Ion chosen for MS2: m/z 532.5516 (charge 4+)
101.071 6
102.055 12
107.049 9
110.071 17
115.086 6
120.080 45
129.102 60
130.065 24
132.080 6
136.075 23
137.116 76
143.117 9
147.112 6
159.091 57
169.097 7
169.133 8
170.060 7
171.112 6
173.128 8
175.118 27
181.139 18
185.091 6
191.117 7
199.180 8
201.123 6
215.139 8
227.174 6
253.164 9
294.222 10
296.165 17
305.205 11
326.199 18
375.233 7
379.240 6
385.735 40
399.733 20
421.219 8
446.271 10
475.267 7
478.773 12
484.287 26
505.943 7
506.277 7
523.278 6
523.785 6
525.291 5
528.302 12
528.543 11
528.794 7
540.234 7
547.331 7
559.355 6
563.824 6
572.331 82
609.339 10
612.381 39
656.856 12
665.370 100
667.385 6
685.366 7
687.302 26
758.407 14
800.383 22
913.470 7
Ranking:
#1 LRVDKWWGNRKELATVR [almost certain]
Modifications: none | Mass error: -4.1 ppm | Intensity explained: 40% | Taxon: Homo sapiens | Observed mass: 2126.177 Da
Peak identities:
- 102.06: immonium E
- 159.09: immonium W
- 175.12: y1
- 253.16: b2-NH3
- 375.23: y3
- 399.73: b6^2+
- 446.27: y4
- 484.29: b4
- 505.94: y12^3+
- 506.28: y12^3+ isotope
- 559.36: y5
- 563.82: y10-NH3^2+
- 572.33: y10^2+
- 612.38: b5
- 656.86: y11-NH3^2+
- 665.37: y11^2+
- 758.41: y12^2+

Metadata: The sample material stems from Homo sapiens. Experimental condition: material: cell lysate; method: SILAC, Q Exactive; silac pair: MCF-10A vs MCF-7. The digesting enzyme was trypsin. Ion dissociation was performed by HCD.